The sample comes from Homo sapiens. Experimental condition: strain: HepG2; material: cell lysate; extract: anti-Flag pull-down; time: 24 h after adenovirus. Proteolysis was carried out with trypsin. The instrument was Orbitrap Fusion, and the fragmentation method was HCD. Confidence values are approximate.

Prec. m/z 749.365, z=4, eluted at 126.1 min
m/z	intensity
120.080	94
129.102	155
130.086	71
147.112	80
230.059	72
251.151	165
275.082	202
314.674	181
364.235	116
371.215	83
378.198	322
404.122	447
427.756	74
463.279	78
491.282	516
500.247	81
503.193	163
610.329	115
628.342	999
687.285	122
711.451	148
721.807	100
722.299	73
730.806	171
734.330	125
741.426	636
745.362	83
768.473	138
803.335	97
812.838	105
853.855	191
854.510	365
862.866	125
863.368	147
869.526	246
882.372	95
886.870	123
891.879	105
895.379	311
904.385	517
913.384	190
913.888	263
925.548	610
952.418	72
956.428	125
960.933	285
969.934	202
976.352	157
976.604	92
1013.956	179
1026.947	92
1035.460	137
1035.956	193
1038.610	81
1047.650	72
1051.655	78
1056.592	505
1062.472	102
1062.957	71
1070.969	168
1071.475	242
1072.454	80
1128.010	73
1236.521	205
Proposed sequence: C(cam)NEVKDDDLFHSYTTIMALIHLGSSK
Assignment confidence: 99%
Alternatives: nothing close
PTMs: carbamidomethylation on C1
Elemental formula: C130H204N34O43S2
Explained intensity: 79%
Bond coverage: 17 of 25
Protein: F-box only protein 22 (FBXO22, Q8NEZ5)
Residues: 378-403
Observed mass: 2993.431 Da
Interpreted peaks:
- y6, 628.342
- y7, 741.426
- y9, 925.548
- b15-H2O²⁺, 904.385
- y5, 491.282
- y10, 1056.592
- b3, 404.122
- y8, 854.510
- y4, 378.198
- b16-H2O²⁺, 960.933
- b15²⁺ M+1, 913.888
- b18²⁺ M+1, 1071.475
- b10, 1236.521
- b2, 275.082
- b16²⁺, 969.934
- b17²⁺ M+1, 1035.956
- b14-H2O²⁺, 853.855
- b15²⁺, 913.384
- y6²⁺, 314.674
- b12²⁺, 730.806
- b18²⁺, 1070.969
- internal IH, 251.151
- b4, 503.193
- b8, 976.352
- y1-H2O, 129.102
- b14²⁺ M+1, 863.368
- b17²⁺, 1035.460
- b14²⁺, 862.866
- b11²⁺, 687.285
- internal LIH, 364.235
- y6-H2O, 610.329
- b18-NH3²⁺, 1062.472
- b12-H2O²⁺, 721.807
- b13-H2O²⁺, 803.335
- Imm-F, 120.080
- b17-NH3²⁺, 1026.947
- y7²⁺, 371.215
- y1, 147.112
- y9²⁺, 463.279
- y8²⁺, 427.756
- b12-NH3²⁺, 722.299
- y1-NH3, 130.086